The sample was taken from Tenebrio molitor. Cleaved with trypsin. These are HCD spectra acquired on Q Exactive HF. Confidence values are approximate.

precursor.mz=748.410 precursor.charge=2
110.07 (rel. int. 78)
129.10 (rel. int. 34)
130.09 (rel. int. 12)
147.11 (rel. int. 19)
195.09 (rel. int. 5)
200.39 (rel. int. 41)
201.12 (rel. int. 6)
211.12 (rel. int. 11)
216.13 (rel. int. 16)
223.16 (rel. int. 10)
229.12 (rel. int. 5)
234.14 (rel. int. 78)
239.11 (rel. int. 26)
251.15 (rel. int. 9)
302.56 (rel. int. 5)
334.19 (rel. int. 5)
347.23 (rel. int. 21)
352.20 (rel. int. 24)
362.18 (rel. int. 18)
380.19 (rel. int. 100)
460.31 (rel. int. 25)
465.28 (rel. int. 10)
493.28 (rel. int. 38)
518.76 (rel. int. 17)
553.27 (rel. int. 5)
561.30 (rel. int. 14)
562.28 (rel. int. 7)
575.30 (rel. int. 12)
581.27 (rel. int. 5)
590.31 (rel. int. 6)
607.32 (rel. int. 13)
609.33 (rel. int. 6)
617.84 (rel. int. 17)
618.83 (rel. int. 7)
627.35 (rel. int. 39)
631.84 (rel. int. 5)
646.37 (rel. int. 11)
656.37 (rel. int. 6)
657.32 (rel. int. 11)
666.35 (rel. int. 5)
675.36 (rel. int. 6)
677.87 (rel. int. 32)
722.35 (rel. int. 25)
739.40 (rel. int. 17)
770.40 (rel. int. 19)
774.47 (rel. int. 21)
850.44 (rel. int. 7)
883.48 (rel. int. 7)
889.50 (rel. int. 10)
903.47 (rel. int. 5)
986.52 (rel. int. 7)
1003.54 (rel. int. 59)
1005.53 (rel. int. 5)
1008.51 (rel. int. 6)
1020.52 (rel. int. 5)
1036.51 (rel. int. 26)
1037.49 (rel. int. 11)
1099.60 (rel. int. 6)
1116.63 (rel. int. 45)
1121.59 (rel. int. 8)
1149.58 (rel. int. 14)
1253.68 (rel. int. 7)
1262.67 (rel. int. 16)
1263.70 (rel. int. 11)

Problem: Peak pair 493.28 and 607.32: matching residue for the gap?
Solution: The step is 114.04; asparagine (N) has residue mass 114.04 and matches it.

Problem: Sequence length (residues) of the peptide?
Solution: Its length is 13 residues.

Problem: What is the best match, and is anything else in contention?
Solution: [+42.0106]-VTHINDKADLLSK (0.99)

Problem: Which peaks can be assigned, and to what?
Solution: immonium H = 110.07, y1-H2O = 129.10, y1-NH3 = 130.09, y1 = 147.11, int LS = 201.12, int TH-CO = 211.12, y2-H2O = 216.13, int HI-CO = 223.16, int DL = 229.12, y2 = 234.14, int TH = 239.11, int HI = 251.15, y3 = 347.23, a3 = 352.20, b3-H2O = 362.18, b3 = 380.19, y4 = 460.31, a4 = 465.28, b4 = 493.28, b9²⁺ = 518.76, b10²⁺ = 575.30, b5 = 607.32, y11-NH3²⁺ = 618.83, y11²⁺ = 627.35, b11²⁺ = 631.84, y6 = 646.37, b12-H2O²⁺ = 666.35, b12²⁺ = 675.36, y12²⁺ = 677.87, b6 = 722.35, parent-H2O²⁺ = 739.40, y7 = 774.47, b7 = 850.44, y8 = 889.50, b8-H2O = 903.47, y9-NH3 = 986.52, y9 = 1003.54, a9 = 1008.51, b9 = 1036.51, y10-NH3 = 1099.60, y10 = 1116.63, a10 = 1121.59, b10 = 1149.58, y11 = 1253.68, b11 = 1262.67

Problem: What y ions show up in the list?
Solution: y1, y2, y3, y4, y6, y7, y8, y9, y10, y11 and y12.

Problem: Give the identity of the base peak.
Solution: The peak at m/z 380.19 is b3: the first 3 residues (VTH), charge 1+.

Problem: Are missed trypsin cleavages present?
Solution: Missed after K7; count 1.